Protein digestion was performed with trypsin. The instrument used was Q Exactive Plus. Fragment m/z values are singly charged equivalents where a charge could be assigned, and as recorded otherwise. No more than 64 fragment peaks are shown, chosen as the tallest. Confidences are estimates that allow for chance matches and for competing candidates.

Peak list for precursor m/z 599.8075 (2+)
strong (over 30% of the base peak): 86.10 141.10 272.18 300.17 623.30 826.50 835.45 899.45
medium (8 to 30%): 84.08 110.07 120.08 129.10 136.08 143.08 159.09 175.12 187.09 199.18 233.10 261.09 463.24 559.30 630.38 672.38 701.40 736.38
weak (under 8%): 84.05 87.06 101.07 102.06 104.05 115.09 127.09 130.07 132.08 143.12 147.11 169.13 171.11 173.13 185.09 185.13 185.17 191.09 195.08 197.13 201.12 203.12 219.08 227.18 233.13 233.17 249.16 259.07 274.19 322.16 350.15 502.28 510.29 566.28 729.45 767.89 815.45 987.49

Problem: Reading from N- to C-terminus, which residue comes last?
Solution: Arginine, symbol R.

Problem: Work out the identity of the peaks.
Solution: 86.10 -> immonium L/I | 835.45 -> y7-CH4SO | 300.17 -> b2 | 899.45 -> y7 | 623.30 -> y5 | 272.18 -> a2 | 559.30 -> y5-CH4SO | 736.38 -> y6 | 672.38 -> y6-CH4SO | 120.08 -> immonium F | 136.08 -> immonium Y | 175.12 -> y1 | 159.09 -> immonium W | 463.24 -> b3 | 566.28 -> y4 | 104.05 -> immonium M | 502.28 -> y4-CH4SO | 143.12 -> internal IG-CO | 350.15 -> internal WY | 322.16 -> internal WY-CO | 171.11 -> internal IG

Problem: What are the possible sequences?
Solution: {"LWYIGPM(+15.99)FR": "high, 99%"}

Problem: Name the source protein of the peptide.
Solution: Histidine--tRNA ligase (hisS, A0AB37VKT9), residues 105 to 113.